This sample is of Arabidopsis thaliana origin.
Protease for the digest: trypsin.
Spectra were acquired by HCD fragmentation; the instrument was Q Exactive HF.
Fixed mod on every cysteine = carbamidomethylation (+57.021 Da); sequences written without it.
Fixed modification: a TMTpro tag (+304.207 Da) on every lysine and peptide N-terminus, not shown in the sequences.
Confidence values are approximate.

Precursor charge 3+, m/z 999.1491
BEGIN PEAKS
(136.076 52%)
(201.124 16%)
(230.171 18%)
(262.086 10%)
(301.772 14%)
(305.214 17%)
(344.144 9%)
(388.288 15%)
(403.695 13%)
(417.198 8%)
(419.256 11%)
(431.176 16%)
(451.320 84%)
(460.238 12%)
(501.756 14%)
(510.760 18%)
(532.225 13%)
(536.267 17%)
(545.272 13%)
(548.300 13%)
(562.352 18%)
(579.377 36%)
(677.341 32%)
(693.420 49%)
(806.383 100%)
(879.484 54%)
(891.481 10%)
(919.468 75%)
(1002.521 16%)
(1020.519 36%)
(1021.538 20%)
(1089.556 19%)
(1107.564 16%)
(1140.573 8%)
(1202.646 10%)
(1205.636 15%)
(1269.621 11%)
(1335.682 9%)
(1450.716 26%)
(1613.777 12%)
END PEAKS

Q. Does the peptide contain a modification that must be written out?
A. Yes; oxidation on M15.

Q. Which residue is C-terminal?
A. That is lysine (K).

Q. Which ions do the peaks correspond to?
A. 451.320 is y1; 579.377 is y2; 693.420 is y3; 879.484 is y5; 1140.573 is y7; 1269.621 is y8; 419.256 is b1; 548.300 is b2; 677.341 is b3; 806.383 is b4; 919.468 is b5; 1020.519 is b6; 1107.564 is b7; 562.352 is y2-NH3; 1002.521 is b6-H2O; 201.124 is internal SL; 262.086 is internal NM[+15.9949]; 344.144 is internal LDD; 417.198 is internal TSLD; 431.176 is internal SLDD; 136.076 is imm. Y; 305.214 is intact tag

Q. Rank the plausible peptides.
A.
  NEEELTSLDDYIENM[+15.9949]GENQK - 0.99

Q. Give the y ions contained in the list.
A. y1, y2, y3, y5, y7 and y8.

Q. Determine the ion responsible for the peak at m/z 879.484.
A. Peak m/z 879.484 -> y5: the last 5 residues (GENQK), charge 1+.

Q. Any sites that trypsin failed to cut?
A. No.

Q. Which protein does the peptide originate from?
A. Heat shock protein 90-5, chloroplastic (HSP90-5, Q9SIF2), residues 513 to 532; the same sequence is also encoded elsewhere (other genes: 2).